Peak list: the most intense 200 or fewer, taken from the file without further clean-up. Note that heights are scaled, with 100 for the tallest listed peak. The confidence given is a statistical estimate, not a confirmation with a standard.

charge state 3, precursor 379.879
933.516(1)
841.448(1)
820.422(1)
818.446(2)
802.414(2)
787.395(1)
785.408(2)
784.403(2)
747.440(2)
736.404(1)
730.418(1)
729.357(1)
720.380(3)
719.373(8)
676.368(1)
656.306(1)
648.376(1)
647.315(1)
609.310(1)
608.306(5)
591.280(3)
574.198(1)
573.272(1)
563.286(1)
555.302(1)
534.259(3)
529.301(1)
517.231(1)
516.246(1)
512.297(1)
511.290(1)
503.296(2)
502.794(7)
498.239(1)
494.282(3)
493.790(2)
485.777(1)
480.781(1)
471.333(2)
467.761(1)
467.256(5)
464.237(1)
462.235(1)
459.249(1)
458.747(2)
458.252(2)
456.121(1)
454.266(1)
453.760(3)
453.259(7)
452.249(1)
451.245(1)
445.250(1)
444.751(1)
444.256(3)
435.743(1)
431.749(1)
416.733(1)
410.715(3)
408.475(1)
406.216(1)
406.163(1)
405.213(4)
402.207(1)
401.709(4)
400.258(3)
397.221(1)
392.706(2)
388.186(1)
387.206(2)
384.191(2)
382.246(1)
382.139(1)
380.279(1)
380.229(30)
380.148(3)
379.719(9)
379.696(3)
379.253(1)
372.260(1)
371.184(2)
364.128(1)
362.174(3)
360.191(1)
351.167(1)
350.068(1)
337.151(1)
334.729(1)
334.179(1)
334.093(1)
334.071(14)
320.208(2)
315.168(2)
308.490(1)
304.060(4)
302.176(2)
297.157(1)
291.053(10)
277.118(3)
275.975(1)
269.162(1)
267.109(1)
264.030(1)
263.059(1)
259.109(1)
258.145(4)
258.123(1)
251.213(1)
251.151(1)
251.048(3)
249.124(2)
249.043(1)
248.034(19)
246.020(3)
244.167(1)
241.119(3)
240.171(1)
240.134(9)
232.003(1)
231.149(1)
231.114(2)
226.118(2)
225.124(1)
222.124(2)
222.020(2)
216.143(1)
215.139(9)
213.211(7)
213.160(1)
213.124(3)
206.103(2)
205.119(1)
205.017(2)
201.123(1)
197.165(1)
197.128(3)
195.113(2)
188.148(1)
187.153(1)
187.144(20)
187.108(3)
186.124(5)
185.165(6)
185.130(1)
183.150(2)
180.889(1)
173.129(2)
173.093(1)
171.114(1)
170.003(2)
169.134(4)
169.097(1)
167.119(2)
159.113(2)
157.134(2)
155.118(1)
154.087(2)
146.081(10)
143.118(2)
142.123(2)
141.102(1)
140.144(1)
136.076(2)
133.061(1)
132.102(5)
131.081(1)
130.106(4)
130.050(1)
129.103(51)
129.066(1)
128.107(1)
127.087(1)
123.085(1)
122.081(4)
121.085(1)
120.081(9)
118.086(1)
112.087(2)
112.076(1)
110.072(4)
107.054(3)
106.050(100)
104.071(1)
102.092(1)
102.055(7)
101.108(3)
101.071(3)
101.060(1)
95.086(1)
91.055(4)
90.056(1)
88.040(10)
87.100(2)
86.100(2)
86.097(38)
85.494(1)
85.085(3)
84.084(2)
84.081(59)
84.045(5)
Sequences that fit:
1) KEFEGKTLVS (prob. 99%)
Modifications: none
Elemental formula: C51H84N12O17
Matched intensity: 43%
Cleavages seen: 8 of 9
Observed mass: 1136.615 Da
Residues the ladder does not order: K1-E2
Peak identities: imm E-H2O at 84.05 | imm K-NH3 at 84.08 | imm K-NH3 iso1 at 85.09 | imm L/I at 86.10 | imm L/I iso1 at 87.10 | y1-H2O at 88.04 | a1 at 101.11 | imm E at 102.06 | y1 at 106.05 | y1 iso1 at 107.05 | imm F at 120.08 | imm F iso1 at 121.09 | y2-H2O at 187.11 | y2 at 205.12 | b2-H2O at 240.13 | b2-NH3 at 241.12 | b2 at 258.15 | internal EGK-H2O at 297.16 | internal EGK at 315.17 | b6(2+) at 360.19 | b3-H2O at 387.21 | b3-NH3 at 388.19 | internal GKTL at 400.26 | b7-H2O(2+) at 401.71 | b7-H2O(2+) iso1 at 402.21 | b3 at 405.21 | internal EFE at 406.16 | b3 iso1 at 406.22 | b7(2+) at 410.72 | b8-H2O(2+) at 458.25 | b8-NH3(2+) at 458.75 | b8-NH3(2+) iso1 at 459.25 | internal FEGK at 462.24 | b8(2+) at 467.26 | b8(2+) iso1 at 467.76 | b4-H2O at 516.25 | b4-NH3 at 517.23 | b4 at 534.26 | a5 at 563.29 | b5-H2O at 573.27 | b5 at 591.28 | b6 at 719.37 | b6 iso1 at 720.38 | b7-H2O at 802.41 | b7 at 820.42 | b8 at 933.52

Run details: The sample derives from Homo sapiens. Recorded for this sample: strain: HAP1; material: cultured cells; extract: HLA class I immunopeptides (W6/32 immunoprecipitation). No protease step here; the peptides were measured undigested. The instrument in this experiment was Q Exactive HF; ions were fragmented by HCD.